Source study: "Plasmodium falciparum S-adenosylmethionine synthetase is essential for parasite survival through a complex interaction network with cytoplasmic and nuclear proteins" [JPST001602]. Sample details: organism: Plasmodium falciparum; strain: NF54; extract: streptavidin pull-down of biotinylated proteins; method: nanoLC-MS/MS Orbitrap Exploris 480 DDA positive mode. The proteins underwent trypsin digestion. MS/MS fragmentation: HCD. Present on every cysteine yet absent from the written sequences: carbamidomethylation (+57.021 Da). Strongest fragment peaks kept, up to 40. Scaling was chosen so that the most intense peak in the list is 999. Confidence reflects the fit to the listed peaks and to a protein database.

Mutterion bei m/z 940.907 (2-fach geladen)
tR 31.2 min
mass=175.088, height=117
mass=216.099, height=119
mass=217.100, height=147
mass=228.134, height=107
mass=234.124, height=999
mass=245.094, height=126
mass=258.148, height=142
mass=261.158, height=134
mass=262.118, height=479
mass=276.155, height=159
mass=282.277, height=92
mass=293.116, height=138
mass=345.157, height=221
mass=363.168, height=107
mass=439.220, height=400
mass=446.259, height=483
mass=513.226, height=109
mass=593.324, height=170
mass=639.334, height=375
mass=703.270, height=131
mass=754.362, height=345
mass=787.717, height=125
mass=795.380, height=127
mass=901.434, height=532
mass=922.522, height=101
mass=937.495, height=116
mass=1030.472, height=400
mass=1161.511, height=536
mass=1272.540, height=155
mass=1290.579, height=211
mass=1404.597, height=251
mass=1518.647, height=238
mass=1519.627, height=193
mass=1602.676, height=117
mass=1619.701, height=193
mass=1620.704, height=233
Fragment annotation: 276.155: y2 +EK | 439.220: y3 +Y | 639.334: y5 +SL | 754.362: y6 +D | 901.434: y7 +F | 1030.472: y8 +E | 1161.511: y9 +M | 1290.579: y10 +E | 1404.597: y11 +N | 1518.647: y12 +N | 1619.701: y13 +T | 262.118: b2 +NF | 363.168: b3 +T | 258.148: y2-18 | 1272.540: y10-18 | 1602.676: y13-17 | 245.094: b2-17 | 345.157: b3-18 | 703.270: b6-17 | 234.124: a2 | 216.099: TN internal | 293.116: YE internal | 1620.704: y13 13C
Call: NFTNNEMEFDSLYEK
Assignment confidence: very strong, 99%
Molecular formula: C82H117N19O30S; Theoretical neutral mass: 1879.7934 Da; Cleavages seen: 11 of 14